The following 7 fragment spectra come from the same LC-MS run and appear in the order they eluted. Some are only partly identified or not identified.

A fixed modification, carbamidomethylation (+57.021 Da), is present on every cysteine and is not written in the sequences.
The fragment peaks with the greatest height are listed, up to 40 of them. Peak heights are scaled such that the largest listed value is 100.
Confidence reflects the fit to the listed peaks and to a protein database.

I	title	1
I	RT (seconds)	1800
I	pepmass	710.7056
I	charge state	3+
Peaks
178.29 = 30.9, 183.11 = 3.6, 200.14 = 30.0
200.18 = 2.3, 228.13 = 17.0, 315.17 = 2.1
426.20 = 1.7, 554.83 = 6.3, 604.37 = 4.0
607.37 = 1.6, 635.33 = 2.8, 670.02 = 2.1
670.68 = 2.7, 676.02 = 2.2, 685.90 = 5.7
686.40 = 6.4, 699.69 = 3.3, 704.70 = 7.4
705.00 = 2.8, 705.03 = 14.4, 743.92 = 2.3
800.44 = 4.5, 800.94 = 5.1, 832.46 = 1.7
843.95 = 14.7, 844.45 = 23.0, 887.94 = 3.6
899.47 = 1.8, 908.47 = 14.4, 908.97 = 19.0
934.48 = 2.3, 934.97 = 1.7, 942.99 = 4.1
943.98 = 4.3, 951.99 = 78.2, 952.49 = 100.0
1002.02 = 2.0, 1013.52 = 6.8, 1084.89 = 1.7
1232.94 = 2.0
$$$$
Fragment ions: 554.83 y10++; 604.37 y11++; 685.90 y12++; 800.44 y14++; 843.95 y15++; 908.47 y16++; 951.99 y17++; 228.13 b2; 315.17 b3; 899.47 y16-H2O++; 942.99 y17-H2O++; 426.20 b4-H2O; 200.14 a2; 704.70 parent-H2O+++; 705.03 parent-NH3+++; 686.40 y12++ 13C; 800.94 y14++ 13C; 844.45 y15++ 13C; 908.97 y16++ 13C; 952.49 y17++ 13C
Best match: NLSESNDYVPRPASRPVTK
Estimated confidence: 90%
Modified residues: none | Formula: C91H148N28O31 | Intensity explained: 81% | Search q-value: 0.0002

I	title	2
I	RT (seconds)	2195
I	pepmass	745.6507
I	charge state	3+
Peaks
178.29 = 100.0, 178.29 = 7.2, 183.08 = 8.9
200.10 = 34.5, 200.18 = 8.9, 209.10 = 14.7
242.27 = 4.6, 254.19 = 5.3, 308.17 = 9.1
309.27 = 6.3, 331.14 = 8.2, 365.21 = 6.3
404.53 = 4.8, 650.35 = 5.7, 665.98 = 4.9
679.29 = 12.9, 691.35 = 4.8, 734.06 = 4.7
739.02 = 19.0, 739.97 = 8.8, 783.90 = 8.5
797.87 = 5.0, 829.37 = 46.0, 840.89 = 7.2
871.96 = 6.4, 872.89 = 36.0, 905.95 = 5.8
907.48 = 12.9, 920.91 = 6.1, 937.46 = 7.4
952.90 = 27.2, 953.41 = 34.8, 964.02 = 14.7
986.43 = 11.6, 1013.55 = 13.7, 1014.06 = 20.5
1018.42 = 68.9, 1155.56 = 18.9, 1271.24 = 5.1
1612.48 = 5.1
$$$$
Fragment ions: 1155.56 y10; 829.37 y14++; 872.89 y15++; 952.90 y16++; 1018.42 y17++; 679.29 y17+++; 200.10 b2; 331.14 b3; 840.89 y15-CH4SO++; 920.91 y16-CH4SO++; 986.43 y17-CH4SO++; 183.08 b2-NH3; 739.97 parent-NH3+++; 953.41 y16++ 13C
Best match: AQMCSPEEM[Oxidation]PHDVVTMNSR
Estimated confidence: 90%
Modified residues: oxidation on M9 | Formula: C88H143N27O33S4 | Intensity explained: 51% | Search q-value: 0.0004

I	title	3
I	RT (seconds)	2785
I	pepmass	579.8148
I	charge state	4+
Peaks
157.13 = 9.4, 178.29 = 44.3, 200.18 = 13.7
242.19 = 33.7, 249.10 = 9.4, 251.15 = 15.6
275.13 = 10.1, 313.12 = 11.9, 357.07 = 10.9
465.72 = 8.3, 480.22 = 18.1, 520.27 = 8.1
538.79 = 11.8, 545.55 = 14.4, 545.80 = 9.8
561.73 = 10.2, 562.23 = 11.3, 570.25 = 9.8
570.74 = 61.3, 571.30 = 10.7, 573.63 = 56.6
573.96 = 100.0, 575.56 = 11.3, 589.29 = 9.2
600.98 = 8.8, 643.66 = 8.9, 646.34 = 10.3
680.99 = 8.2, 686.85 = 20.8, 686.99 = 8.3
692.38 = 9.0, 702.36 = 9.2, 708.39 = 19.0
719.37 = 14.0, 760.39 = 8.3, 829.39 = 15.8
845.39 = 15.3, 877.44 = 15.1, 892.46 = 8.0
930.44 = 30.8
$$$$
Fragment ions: 545.55 y18++++; 275.13 b2; 520.27 b13+++; 600.98 b15+++; 643.66 b16+++; 702.36 b12-H2O++; 892.46 b15-NH3++; 575.56 parent-NH3++++; 545.80 y18++++ 13C
Best match: HHNPQLHETLLTHLEQLQK
Estimated confidence: 60%

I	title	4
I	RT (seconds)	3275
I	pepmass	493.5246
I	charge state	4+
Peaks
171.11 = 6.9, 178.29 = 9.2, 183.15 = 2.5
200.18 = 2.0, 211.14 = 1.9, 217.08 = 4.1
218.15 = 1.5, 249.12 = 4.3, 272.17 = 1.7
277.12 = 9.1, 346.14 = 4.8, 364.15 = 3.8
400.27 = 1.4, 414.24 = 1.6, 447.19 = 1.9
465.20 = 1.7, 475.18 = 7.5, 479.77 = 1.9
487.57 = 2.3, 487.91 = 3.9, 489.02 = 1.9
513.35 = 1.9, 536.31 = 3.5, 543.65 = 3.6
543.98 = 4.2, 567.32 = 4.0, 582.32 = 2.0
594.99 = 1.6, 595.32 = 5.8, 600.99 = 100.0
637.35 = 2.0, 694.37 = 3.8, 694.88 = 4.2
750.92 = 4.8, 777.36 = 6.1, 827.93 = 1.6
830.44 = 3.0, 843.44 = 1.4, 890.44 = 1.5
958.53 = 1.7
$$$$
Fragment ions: 218.15 y2; 830.44 y7; 958.53 y8; 479.77 y8++; 536.31 y9++; 637.35 y11++; 694.37 y12++; 750.92 y13++; 543.65 y14+++; 600.99 y16+++; 171.11 b2; 827.93 b15++; 567.32 b6-NH3; 489.02 parent-H2O++++; 414.24 IGDK internal; 543.98 y14+++ 13C; 694.88 y12++ 13C
Best match: GIGDKINAMLKQQQEVAK
Estimated confidence: 99%
Modified residues: none | Formula: C84H147N25O27S | Intensity explained: 65% | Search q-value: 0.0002

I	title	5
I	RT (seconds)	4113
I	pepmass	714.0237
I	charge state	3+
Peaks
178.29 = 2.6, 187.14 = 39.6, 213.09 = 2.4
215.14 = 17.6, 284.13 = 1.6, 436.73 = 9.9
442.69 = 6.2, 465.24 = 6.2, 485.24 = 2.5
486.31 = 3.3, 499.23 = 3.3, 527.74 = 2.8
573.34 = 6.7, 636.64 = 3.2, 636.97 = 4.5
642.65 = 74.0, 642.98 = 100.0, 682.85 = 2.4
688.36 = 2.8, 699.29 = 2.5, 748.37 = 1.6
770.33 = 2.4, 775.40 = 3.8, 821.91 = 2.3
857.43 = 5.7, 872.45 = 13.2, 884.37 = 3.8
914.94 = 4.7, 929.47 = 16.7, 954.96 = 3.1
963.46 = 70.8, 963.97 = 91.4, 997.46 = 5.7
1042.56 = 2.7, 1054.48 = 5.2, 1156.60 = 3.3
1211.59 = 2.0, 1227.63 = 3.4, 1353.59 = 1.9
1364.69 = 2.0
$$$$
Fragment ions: 486.31 y4; 573.34 y5; 688.36 y6; 775.40 y7; 872.45 y8; 436.73 y8++; 929.47 y9; 465.24 y9++; 1042.56 y10; 1156.60 y11; 1227.63 y12; 1364.69 y13; 682.85 y13++; 748.37 y14++; 821.91 y15++; 857.43 y16++; 914.94 y17++; 963.46 y18++; 642.65 y18+++; 215.14 b2; 1211.59 b11; 954.96 y18-NH3++; 187.14 a2; 213.09 PD internal; 284.13 PDA internal; 699.29 PDAFMH internal; 642.98 y18+++ 13C; 963.97 y18++ 13C
Best match: TLPDAFMHANIGPSDSPITR
Estimated confidence: 99%
Modified residues: none | Formula: C93H146N26O30S | Intensity explained: 92% | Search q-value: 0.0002

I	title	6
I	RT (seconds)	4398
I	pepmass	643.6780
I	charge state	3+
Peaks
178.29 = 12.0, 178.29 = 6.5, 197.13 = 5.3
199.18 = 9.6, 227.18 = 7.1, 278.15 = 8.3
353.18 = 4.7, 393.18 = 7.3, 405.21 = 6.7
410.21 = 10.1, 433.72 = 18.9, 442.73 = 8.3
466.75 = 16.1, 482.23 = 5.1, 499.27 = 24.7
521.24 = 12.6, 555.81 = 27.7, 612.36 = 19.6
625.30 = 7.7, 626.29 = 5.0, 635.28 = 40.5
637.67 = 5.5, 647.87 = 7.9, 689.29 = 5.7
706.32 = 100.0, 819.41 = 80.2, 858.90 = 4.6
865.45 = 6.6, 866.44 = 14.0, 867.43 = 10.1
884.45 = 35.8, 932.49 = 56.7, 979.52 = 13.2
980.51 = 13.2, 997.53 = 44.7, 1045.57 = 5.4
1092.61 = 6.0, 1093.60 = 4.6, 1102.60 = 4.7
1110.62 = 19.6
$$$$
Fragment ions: 278.15 y2; 393.18 y3; 521.24 y5; 635.28 y6; 706.32 y7; 819.41 y8; 410.21 y8++; 932.49 y9; 466.75 y9++; 1045.57 y10; 1102.60 y11; 884.45 b8; 997.53 b9; 1110.62 b10; 689.29 y7-NH3; 353.18 b3-NH3; 482.23 b4-NH3; 866.44 b8-H2O; 867.43 b8-NH3; 979.52 b9-H2O; 980.51 b9-NH3; 1092.61 b10-H2O; 1093.60 b10-NH3; 637.67 parent-H2O+++; 199.18 IL-CO internal; 227.18 IL internal
Best match: QIQEINTGILIANGADMK
Estimated confidence: 99%
Modified residues: none | Formula: C82H141N23O28S | Intensity explained: 77% | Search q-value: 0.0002

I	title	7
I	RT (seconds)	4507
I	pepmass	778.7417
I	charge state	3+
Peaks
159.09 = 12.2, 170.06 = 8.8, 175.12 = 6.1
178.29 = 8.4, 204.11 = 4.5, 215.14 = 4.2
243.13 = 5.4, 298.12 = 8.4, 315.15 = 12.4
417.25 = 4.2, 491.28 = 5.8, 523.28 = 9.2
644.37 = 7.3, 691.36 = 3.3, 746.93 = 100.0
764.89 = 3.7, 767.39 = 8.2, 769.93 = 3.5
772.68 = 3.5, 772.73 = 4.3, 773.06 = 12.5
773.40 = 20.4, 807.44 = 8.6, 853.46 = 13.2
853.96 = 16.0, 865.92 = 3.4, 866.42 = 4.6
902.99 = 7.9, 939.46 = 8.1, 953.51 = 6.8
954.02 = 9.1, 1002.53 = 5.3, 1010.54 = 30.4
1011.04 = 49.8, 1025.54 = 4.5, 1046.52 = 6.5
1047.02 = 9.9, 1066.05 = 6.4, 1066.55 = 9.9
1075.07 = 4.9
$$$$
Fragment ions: 644.37 y7; 807.44 y8; 1025.54 y10; 853.46 y16++; 902.99 y17++; 953.51 y18++; 1010.54 y19++; 315.15 b2; 1066.05 y20-NH3++; 298.12 b2-NH3; 865.92 b15-NH3++; 773.06 parent-NH3+++; 159.09 Imm-W; 773.40 parent-NH3+++ 13C; 853.96 y16++ 13C; 866.42 b15-NH3++ 13C; 954.02 y18++ 13C; 1011.04 y19++ 13C; 1066.55 y20-NH3++ 13C
Best match: WQNTVGRPELQAFYGALAGQK
Estimated confidence: 90%
Modified residues: none | Formula: C106H160N30O30 | Intensity explained: 53% | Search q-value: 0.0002

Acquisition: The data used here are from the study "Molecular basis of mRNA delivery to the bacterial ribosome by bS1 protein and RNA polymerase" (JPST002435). The sample was taken from Escherichia coli. The study examines how the 30S ribosomal subunit is recruited to mRNAs by ribosomal protein bS1 and RNA polymerase, combining cryo-EM, single-molecule fluorescence and whole-cell cross-linking mass spectrometry. These runs are peptide size-exclusion fractions of one cross-linked E. coli sample enriched by RNA polymerase (RpoB) pull-down, each injected once or twice. Experimental condition: fraction: peptide SEC fraction 9. Proteolysis: trypsin. Tandem mass spectra were obtained on Orbitrap Fusion Lumos by means of HCD fragmentation.